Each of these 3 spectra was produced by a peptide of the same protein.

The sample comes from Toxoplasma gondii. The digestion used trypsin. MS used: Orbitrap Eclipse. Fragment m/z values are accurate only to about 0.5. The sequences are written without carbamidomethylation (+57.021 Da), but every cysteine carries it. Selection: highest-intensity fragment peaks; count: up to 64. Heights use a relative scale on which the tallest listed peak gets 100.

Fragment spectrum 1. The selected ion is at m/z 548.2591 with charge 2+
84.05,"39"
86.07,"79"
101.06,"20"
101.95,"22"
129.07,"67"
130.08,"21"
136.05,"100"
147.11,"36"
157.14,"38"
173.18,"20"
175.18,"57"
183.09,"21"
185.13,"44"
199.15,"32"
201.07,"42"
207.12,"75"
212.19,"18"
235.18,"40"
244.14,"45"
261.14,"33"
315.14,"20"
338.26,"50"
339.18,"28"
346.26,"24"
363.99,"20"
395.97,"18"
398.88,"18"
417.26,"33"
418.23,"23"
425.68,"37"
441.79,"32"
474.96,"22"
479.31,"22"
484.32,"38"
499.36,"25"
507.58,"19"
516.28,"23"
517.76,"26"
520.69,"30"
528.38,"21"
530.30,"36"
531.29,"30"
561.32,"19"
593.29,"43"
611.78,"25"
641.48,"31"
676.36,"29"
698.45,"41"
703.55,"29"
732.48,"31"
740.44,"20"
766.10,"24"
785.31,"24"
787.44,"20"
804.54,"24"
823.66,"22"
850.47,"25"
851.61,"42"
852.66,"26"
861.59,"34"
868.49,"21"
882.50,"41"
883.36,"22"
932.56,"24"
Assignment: YAEWEAAQK
Confidence: near certain
Ions assigned: a2 (207.12) | y1-H2O (129.07) | b2 (235.18) | y1 (147.11) | y7 (861.59) | y4 (417.26) | y6 (732.48) | y3 (346.26) | y8 (932.56) | y5-H2O (528.38) | b3 (363.99)

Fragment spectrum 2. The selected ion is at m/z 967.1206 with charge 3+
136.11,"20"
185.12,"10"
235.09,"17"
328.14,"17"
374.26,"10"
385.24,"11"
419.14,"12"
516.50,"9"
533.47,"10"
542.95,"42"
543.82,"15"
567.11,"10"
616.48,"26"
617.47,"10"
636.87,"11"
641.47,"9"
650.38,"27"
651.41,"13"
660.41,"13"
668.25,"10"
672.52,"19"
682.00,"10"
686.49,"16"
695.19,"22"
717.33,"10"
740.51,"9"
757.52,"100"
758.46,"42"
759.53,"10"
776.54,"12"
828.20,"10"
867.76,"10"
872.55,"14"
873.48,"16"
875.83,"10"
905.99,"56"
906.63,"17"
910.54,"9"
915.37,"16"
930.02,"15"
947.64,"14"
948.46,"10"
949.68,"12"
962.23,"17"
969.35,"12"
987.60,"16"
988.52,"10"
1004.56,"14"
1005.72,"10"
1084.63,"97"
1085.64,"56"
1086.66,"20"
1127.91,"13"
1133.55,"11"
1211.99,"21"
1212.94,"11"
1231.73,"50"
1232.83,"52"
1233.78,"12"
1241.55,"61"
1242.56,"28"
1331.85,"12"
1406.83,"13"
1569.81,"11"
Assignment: DKESGAESTVETTAYVFPDDPGSAANLK
Confidence: near certain
Ions assigned: y8 (757.52) | y11 (1084.63) | y11 iso1 (1085.64) | y12 (1231.73) | y11 2+ (542.95) | y8 iso1 (758.46) | y12 2+ (616.48) | immonium Y (136.11) | y10 (987.60) | b10 (1004.56) | y9 (872.55) | b14 (1406.83) | y7 (660.41) | b15-H2O 2+ or a8 (776.54) | b15 (1569.81) | b11 (1133.55) | b10 iso1 (1005.72) | b7 (717.33) | y10 iso1 (988.52) | y3 (374.26) | y5 (516.50) | y8-NH3 (740.51)

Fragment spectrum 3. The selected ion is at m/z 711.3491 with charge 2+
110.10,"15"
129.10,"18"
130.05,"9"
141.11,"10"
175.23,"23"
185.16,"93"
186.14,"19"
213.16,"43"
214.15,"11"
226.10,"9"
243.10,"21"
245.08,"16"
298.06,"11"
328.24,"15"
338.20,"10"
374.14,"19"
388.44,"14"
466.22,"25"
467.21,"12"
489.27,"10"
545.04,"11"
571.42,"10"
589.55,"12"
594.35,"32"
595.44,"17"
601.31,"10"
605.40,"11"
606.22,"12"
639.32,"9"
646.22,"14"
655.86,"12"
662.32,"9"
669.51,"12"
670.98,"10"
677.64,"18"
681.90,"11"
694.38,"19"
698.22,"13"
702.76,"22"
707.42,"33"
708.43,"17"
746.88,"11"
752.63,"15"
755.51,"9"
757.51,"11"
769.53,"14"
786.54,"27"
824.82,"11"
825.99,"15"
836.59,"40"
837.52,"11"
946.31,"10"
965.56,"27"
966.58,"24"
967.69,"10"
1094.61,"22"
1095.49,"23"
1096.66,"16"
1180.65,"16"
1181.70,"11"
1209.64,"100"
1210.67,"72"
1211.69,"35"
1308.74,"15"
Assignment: IVDEEELQQYR
Confidence: near certain
Ions assigned: y9 (1209.64) | a2 (185.16) | y9 iso1 (1210.67) | b2 (213.16) | y6 (836.59) | y5 (707.42) | y4 (594.35) | y7 (965.56) | y3 (466.22) | y1 (175.23) | y8 (1094.61) | y5 iso1 (708.43) | b3 (328.24) | y10 (1308.74) | y6 iso1 (837.52) | y9 2+ (605.40) | y2 (338.20)

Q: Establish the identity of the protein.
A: Crooked neck family 1 protein isoform 2, putative (TGME49_269200, S8EY47).

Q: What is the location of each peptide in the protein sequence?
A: IVDEEELQQYR (69-79), YAEWEAAQK (103-111), DKESGAESTVETTAYVFPDDPGSAANLK (643-670).

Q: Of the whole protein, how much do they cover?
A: Of 686 residues, they cover 48 (7%).